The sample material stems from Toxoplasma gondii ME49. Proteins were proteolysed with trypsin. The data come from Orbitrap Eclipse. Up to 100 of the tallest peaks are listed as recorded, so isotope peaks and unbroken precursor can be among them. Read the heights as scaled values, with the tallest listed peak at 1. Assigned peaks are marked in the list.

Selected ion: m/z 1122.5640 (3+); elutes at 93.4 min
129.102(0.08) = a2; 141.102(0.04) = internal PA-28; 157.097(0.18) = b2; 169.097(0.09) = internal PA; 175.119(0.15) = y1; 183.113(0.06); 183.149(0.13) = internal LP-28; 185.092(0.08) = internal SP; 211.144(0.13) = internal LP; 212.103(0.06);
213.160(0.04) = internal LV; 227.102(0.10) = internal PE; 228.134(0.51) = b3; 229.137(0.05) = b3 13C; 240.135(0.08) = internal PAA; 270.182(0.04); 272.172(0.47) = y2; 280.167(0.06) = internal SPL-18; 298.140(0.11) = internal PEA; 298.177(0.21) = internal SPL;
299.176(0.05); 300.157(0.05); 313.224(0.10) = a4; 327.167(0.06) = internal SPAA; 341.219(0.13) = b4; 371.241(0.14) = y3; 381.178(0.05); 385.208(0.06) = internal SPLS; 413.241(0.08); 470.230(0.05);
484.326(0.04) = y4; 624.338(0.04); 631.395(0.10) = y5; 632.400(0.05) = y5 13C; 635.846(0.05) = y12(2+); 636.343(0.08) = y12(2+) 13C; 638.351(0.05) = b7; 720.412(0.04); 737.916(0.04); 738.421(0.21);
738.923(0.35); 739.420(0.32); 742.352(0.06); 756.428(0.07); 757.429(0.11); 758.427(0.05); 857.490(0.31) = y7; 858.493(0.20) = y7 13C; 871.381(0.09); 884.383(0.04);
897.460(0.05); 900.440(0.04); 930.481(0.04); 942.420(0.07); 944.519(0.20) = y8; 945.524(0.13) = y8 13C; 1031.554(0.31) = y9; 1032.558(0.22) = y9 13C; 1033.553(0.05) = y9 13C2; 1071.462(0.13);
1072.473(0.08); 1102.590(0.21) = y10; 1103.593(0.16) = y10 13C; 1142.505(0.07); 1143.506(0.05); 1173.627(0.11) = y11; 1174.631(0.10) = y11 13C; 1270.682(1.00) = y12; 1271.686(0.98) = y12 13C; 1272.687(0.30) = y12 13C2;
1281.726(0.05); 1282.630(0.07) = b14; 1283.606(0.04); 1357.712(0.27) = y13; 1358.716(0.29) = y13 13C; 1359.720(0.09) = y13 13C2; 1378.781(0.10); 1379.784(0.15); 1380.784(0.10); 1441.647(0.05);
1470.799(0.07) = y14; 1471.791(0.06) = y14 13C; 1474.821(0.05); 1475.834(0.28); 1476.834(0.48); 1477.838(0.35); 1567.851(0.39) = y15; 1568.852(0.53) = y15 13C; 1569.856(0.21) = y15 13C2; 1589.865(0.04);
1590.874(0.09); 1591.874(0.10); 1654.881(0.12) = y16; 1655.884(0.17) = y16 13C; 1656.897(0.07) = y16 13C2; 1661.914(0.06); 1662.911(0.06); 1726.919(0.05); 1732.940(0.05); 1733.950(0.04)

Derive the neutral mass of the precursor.
It comes to 3364.670 Da, via (m/z − 1.00728) × 3.

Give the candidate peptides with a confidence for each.
GVALPEATAGSQEAEAGTASPLSPAASSPEFLVPR (high)

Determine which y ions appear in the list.
y1, y2, y3, y4, y5, y7, y8, y9, y10, y11, y12, y13, y14, y15 and y16.

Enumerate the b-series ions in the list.
b2, b3, b4, b7 and b14.

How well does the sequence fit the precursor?
By calculation the m/z is 1122.5668, which means an error of -2.5 ppm.